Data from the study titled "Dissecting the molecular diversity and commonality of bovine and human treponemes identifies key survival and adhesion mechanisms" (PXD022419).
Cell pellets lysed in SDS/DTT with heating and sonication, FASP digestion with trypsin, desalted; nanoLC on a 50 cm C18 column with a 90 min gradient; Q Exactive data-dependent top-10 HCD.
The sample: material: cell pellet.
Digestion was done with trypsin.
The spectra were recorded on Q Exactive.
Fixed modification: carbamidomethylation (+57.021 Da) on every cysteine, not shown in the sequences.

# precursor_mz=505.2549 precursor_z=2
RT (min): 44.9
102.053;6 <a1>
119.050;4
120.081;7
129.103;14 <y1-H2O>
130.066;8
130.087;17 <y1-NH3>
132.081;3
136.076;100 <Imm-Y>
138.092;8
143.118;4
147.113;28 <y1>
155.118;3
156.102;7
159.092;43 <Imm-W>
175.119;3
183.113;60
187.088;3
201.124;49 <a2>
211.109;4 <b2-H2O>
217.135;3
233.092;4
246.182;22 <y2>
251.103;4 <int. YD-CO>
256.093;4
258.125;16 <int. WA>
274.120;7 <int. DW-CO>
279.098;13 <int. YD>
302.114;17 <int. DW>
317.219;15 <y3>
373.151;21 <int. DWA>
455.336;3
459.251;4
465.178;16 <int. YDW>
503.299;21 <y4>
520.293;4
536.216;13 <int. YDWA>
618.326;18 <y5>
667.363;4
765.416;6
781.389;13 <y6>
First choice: EVYDWAVK 99%
Theoretical neutral mass: 1008.4916 Da | Mass error: +3.6 ppm | Matched intensity: 76% | Backbone bonds with an ion: 6 of 7 | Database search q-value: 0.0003 | Neutral mass: 1008.495 Da | Residues the ladder does not order: E1-V2